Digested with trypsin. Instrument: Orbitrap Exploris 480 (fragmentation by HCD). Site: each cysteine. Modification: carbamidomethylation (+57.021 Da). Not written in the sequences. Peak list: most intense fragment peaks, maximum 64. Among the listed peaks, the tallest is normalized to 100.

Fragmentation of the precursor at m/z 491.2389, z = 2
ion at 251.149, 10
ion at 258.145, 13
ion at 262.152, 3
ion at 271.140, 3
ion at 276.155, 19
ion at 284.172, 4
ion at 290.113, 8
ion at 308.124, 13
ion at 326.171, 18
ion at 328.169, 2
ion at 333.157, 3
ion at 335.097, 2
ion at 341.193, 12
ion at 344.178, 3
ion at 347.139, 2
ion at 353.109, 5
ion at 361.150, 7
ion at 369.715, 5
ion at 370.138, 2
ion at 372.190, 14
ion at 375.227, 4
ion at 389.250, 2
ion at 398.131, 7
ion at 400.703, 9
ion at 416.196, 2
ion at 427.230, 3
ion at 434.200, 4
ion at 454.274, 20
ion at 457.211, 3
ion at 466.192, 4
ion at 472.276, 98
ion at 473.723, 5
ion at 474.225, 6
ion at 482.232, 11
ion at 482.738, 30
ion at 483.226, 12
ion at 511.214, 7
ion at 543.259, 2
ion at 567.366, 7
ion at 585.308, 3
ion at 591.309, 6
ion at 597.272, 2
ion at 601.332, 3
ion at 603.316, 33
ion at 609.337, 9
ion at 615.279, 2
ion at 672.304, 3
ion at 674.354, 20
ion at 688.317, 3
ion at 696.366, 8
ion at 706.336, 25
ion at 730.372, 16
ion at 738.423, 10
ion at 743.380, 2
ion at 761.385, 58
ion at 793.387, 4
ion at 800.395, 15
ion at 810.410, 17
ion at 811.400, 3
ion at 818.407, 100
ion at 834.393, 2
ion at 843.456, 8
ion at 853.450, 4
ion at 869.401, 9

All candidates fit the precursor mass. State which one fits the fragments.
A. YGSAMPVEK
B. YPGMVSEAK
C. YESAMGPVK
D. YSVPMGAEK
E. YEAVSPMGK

Chosen: A (YGSAMPVEK). Matches among the b and y ions: 8 for A, 1 for B, 1 for C, 3 for D and 1 for E.

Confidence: high, 99%
Identified fragments:
276.155 y2
375.227 y3
472.276 y4
603.316 y5
674.354 y6
761.385 y7
818.407 y8
308.124 b3
258.145 y2-H2O
585.308 y5-H2O
743.380 y7-H2O
372.190 y7-H2O++
800.395 y8-H2O
400.703 y8-H2O++
290.113 b3-H2O
361.150 b4-H2O
688.317 b7-H2O
482.232 prec-H2O++
326.171 int(PVE)
328.169 int(MPV)
347.139 int(GSAM)
457.211 int(MPVE)
Likely interfering peptide: EDGNILGHK, charge 2, m/z 491.75; its peaks: y2 284.172, y3 341.193, y4 454.274, y7 738.423, y8 853.450